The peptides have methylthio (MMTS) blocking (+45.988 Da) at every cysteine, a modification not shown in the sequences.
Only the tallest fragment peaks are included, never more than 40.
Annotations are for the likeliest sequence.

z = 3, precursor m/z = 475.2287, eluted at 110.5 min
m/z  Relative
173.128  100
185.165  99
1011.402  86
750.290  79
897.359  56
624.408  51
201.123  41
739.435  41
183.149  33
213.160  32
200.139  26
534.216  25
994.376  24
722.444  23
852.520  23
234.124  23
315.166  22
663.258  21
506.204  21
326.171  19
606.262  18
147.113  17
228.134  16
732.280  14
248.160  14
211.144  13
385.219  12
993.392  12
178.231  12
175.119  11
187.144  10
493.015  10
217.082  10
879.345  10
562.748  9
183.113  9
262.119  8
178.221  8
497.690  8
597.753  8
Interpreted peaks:
147.113  y1
248.160  y2
385.219  y3
534.216  y4
663.258  y5
750.290  y6
897.359  y7
1011.402  y8
506.204  y8^2
562.748  y9^2
606.262  y10^2
213.160  b2
732.280  y6-H2O
879.345  y7-H2O
993.392  y8-H2O
994.376  y8-NH3
497.690  y8-NH3^2
597.753  y10-NH3^2
185.165  a2
173.128  int. LS-CO
183.113  int. LS-H2O
200.139  int. LN-CO
201.123  int. LS
217.082  int. SE
228.134  int. LN
234.124  int. NF-CO
262.119  int. NF
315.166  int. SLN
Interpretation: VLSLNFSECHTK (0.99)
PTMs: only the fixed ones; Organism: Mus musculus; Residues the ladder does not order: V1-L2

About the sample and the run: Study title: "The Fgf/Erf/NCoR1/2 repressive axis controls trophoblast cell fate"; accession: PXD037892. The specimen is from Mus musculus. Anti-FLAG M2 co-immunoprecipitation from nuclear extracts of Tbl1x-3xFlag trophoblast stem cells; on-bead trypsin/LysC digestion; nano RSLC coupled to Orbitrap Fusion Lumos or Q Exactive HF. Experimental condition: strain: TSGFP trophoblast stem cell line; material: trophoblast stem cells; genotype: Tbl1x-3xFlag overexpression; treatment: PD0325901; dose: 3 µM; extract: anti-FLAG co-immunoprecipitation of nuclear extract, on-bead digest; method: Orbitrap Fusion Lumos. Protease used: trypsin. Which fragmentation method? HCD.